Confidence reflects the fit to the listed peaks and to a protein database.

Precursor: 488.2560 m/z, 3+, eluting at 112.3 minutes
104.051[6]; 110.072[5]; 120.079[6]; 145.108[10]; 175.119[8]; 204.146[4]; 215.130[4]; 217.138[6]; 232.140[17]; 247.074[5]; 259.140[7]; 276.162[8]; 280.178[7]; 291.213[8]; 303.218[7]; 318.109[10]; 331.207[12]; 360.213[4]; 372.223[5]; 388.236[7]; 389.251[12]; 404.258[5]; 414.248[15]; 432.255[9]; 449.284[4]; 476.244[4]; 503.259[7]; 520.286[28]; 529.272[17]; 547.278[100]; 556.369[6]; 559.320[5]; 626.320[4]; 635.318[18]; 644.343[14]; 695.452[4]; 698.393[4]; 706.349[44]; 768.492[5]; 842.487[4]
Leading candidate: (+144.10)-SVTDPIADMLTR (prob. 99%)
Modified residues: an iTRAQ 4-plex tag on the N-terminus | Formula: C59[13C]3H107N16[15N]O21S | Theoretical neutral mass: 1461.7619 Da | Precursor error: -10.7 ppm | Explained intensity: 82% | Cleavages seen: 11 of 11 | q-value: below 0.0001 | Source protein: Small ribosomal subunit protein uS8 (rpsH, B5ELZ3) | Residues: 2-13 | Order not fixed by the main ion series: none
Matched peaks:
y1	175.119
y2	276.162
y3	389.251
y4	520.286
y5	635.318
y6	706.349
b1	232.140
b2	331.207
b3	432.255
b4	547.278
b5	644.343
y2-NH3	259.140
y3-NH3	372.223
y4-NH3	503.259
b3-H2O	414.248
b4-H2O	529.272
b5-H2O	626.320
a1	204.146
a2	303.218
a3	404.258
int DM	247.074
int ADM	318.109
Imm-M	104.051
whole tag	145.108

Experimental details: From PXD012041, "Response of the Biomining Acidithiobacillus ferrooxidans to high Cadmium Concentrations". Organism: Acidithiobacillus ferrooxidans ATCC 53993. Sample conditions: strain: ATCC 53993; material: cells; itraq mix: control (114), adapted to 100 mM CdSO4 (115), 60 min shock in 75 mM CdSO4 (116). The digesting enzyme was trypsin. Run on TripleTOF 5600.